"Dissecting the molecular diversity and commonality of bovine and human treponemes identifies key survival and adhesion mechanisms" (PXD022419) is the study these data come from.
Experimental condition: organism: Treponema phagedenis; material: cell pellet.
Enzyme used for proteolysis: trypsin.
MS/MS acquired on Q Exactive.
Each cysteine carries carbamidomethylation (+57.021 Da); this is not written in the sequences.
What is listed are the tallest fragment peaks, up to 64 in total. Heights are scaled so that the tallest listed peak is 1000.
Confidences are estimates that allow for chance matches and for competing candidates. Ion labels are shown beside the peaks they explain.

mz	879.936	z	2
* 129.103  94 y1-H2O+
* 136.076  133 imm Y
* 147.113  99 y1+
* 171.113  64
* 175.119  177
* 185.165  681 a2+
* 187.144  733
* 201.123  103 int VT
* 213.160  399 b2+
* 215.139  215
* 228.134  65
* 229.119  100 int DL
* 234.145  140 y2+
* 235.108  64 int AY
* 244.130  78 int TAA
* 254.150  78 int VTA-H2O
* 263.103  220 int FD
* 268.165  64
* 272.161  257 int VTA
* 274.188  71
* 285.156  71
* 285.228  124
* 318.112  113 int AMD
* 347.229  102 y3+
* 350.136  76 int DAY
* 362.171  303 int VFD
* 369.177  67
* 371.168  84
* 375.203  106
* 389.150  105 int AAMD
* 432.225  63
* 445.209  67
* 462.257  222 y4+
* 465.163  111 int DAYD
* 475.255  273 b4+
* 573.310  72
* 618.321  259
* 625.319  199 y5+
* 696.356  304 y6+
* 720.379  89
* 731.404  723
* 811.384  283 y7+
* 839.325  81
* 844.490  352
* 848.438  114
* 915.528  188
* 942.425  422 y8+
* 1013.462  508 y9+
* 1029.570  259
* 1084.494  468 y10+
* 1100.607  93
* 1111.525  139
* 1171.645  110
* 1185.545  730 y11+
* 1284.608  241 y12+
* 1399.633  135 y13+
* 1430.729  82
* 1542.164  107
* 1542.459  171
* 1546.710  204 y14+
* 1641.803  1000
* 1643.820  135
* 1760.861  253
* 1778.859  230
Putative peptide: LVFDVTAAMDAYDLSK
Estimated confidence: very high
Not ruled out: none
Formula: C79H123N17O26S | Theoretical neutral mass: 1757.8546 Da | Explained intensity: 53% | Observed mass: 1757.857 Da | Stretches of unproven order: L1-V2